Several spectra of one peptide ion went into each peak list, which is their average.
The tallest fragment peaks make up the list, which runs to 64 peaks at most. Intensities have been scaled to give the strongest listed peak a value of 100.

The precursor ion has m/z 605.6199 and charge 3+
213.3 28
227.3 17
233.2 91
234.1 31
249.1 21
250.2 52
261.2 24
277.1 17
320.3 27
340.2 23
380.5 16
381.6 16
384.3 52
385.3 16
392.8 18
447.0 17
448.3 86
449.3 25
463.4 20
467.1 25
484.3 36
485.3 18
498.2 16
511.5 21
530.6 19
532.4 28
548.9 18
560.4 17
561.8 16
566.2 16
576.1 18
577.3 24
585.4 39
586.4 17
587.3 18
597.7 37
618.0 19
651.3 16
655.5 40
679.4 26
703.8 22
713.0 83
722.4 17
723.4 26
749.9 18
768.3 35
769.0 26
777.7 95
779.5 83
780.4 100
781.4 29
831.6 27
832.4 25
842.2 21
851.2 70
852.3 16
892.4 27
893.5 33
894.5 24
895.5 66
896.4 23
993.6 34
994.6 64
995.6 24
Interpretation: VIN[Deamidated]GFM[Oxidation]IQGGGFEPGM[Oxidation]K - 90%
Modifications: deamidation on N3, oxidation on M6 and oxidation on M16
Theoretical neutral mass: 1813.8379 Da
Intensity explained: 17%
Backbone bonds with an ion: 7 of 16
Species: Escherichia coli
Order not fixed by the main ion series: V1-I2, N3-F5, I7-Q8, G11-F12, P14-K17
What each peak is: 448.3: y4; 895.5: y9; 781.4: y7; 532.4: b5; 213.3: b2; 679.4: b6; 449.3: y4 M+1; 577.3: y5; 896.4: y9 M+1; 651.3: a6

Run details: The analysed material came from Escherichia coli. MS/MS fragmentation: HCD. The fragment scans are low resolution (about ±0.5 m/z).